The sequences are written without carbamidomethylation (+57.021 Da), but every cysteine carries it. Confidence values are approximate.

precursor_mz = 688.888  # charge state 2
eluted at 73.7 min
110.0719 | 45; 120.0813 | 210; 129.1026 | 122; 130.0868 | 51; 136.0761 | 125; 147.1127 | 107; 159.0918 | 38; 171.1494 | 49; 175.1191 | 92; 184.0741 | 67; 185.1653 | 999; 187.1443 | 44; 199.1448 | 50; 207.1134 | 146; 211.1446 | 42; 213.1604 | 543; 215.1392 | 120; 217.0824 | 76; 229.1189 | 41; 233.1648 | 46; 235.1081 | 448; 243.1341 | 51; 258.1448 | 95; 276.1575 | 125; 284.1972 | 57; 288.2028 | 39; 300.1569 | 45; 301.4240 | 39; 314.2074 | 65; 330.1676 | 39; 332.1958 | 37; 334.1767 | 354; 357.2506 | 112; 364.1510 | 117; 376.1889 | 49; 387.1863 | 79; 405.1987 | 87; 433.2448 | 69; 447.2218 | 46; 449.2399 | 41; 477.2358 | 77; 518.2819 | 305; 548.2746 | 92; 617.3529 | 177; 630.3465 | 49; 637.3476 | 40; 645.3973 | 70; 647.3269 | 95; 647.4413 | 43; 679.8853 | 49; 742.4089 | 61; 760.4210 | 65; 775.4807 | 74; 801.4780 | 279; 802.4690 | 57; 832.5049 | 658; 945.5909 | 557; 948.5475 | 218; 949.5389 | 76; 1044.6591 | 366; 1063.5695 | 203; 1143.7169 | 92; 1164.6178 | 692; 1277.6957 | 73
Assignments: 147.1127 [y1 +K]; 276.1575 [y2 +E]; 405.1987 [y3 +E]; 518.2819 [y4 +L]; 617.3529 [y5 +V]; 801.4780 [y7 +LA]; 948.5475 [y8 +F]; 1063.5695 [y9 +D]; 1164.6178 [y10 +T]; 1277.6957 [y11 +L]; 213.1604 [b2 +VL]; 314.2074 [b3 +T]; 760.4210 [b7]; 129.1026 [y1-H2O]; 130.0868 [y1-NH3]; 258.1448 [y2-H2O]; 387.1863 [y3-H2O]; 630.3465 [y11-H2O++]; 742.4089 [b7-H2O]; 185.1653 [a2]; 679.8853 [prec-H2O++]; 187.1443 [int LT-CO]; 215.1392 [int LT]; 217.0824 [int TD]; 243.1341 [int LE]; 284.1972 [int LAV]; 330.1676 [int LTD]; 332.1958 [int FLA]; 364.1510 [int TDF]; 376.1889 [int DFL]; 447.2218 [int DFLA]; 477.2358 [int LTDF]; 120.0813 [imm F]
Potential peptides:
1) VLTDFLAVLEEK [99%]
PTMs: none
Chemical formula: C64H105N13O20
Theoretical neutral mass: 1375.7599 Da
Intensity explained: 57%
Cleavages seen: 10 of 11
Organism: Danio rerio
Neutral mass: 1375.761 Da

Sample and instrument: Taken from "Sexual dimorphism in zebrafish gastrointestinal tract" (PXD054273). Taxon: Danio rerio. Recorded for this sample: material: gastrointestinal tract. Digestion was done with trypsin. MS/MS on Q Exactive HF, fragmentation by HCD.